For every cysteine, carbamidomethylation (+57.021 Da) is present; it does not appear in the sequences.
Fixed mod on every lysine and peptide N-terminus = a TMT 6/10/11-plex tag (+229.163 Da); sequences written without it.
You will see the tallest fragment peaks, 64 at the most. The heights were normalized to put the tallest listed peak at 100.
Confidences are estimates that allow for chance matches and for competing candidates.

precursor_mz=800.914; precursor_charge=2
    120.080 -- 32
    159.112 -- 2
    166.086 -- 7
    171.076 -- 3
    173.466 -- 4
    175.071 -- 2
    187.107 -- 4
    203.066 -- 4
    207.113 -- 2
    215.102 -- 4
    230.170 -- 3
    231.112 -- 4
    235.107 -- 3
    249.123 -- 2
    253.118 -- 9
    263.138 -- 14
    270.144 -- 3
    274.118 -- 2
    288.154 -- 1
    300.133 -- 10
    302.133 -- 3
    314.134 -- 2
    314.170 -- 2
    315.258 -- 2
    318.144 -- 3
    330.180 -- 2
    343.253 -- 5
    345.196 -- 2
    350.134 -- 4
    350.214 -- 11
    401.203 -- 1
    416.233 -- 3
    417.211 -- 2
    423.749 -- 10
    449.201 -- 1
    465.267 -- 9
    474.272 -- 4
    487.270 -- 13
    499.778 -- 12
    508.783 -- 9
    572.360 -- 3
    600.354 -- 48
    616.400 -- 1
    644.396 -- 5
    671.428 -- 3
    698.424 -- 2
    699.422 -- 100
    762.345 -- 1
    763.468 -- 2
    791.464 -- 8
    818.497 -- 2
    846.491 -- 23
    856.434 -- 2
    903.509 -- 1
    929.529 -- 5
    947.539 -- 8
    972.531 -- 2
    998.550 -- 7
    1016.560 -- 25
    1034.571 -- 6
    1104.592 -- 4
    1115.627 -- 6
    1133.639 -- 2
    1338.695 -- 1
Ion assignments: 120.080 imm F, 166.086 y1, 230.170 intact tag, 263.138 y2, 315.258 a1, 343.253 b1, 616.400 a4, 644.396 b4, 763.468 a5, 791.464 b5, 1104.592 b8, 1338.695 b10
ID: IPGFFPTDFSPF
Confidence: likely, 80%
Precursor neutral mass: 1599.813 Da

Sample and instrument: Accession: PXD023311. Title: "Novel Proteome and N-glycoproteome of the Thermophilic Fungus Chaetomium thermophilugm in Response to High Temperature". Source species: Thermochaetoides thermophila. Conditions of this sample: strain: CGMCC 3.17990; material: mycelium; medium: CCM medium; time: 3 days growth; temperature: 30, 50 and 55 °C mixed in one TMT set; fraction: 2. Protease used: trypsin. Tandem mass spectra were obtained on Q Exactive Plus by means of HCD fragmentation.